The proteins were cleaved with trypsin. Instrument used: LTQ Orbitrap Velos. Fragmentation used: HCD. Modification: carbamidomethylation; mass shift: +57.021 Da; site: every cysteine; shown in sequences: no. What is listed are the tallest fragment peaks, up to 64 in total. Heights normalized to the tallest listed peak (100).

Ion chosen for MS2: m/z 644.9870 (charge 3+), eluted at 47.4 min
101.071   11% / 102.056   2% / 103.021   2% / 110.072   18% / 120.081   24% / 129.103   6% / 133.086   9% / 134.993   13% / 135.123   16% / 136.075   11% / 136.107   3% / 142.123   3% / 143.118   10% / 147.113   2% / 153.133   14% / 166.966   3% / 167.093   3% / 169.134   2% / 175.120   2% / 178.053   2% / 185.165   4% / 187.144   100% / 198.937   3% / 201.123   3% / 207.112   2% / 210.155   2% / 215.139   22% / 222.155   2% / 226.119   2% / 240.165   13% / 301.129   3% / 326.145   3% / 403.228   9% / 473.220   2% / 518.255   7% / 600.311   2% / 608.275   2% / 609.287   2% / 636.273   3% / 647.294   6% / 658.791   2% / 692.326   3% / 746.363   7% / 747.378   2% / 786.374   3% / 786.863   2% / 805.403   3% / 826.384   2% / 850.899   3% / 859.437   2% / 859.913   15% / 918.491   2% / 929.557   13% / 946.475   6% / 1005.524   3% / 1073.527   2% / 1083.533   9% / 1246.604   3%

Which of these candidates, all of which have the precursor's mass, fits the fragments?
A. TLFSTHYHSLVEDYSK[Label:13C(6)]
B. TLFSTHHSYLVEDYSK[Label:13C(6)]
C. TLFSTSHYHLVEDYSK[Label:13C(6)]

Candidate A: TLFSTHYHSLVEDYSK[Label:13C(6)].

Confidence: 99%
Assignments: 153.133 is y1, 240.165 is y2, 403.228 is y3, 518.255 is y4, 647.294 is y5, 746.363 is y6, 859.437 is y7, 946.475 is y8, 1083.533 is y9, 1246.604 is y10, 692.326 is y11++, 786.374 is y13++, 859.913 is y14++, 215.139 is b2, 135.123 is y1-H2O, 136.107 is y1-NH3, 222.155 is y2-H2O, 850.899 is y14-H2O++, 187.144 is a2, 201.123 is SL internal, 301.129 is HY internal, 326.145 is STH internal, 102.056 is imm E, 110.072 is imm H, 120.081 is imm F, 136.075 is imm Y